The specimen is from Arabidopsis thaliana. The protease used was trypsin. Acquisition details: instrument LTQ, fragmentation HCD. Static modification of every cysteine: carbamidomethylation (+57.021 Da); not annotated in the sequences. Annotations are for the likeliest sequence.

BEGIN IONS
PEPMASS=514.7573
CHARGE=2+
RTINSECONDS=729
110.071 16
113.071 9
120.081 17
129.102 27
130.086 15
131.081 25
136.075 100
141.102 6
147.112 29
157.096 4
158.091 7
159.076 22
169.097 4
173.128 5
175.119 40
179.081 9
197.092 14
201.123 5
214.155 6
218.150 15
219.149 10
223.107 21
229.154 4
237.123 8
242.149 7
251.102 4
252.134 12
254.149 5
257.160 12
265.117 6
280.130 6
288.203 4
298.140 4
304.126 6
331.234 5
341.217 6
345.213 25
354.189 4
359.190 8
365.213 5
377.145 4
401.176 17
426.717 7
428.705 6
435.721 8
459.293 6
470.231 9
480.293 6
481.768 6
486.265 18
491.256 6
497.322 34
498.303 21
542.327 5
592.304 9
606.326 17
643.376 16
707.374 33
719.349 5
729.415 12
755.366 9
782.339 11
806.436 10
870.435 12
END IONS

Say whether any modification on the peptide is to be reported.
Yes, the peptide bears oxidation on M5.

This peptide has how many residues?
Number of residues: 9.

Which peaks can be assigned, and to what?
147.11 y1 | 218.15 y2 | 331.23 y3 | 459.29 y4 | 606.33 y5 | 707.37 y6 | 354.19 y6^2+ | 870.44 y7 | 435.72 y7^2+ | 159.08 b2 | 129.10 y1-H2O | 130.09 y1-NH3 | 201.12 y2-NH3 | 542.33 y5-CH4SO | 643.38 y6-CH4SO | 806.44 y7-CH4SO | 426.72 y7-H2O^2+ | 470.23 y8-H2O^2+ | 304.13 b3-H2O | 131.08 a2 | 377.15 int(TM[Oxidation]Q) | 136.08 Imm-Y

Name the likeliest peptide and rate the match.
  ASYTM[Oxidation]QLAK, almost certain

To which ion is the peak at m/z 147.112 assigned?
Peak m/z 147.112 -> y1: the last residue (K), charge 1+.

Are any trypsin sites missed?
No, none.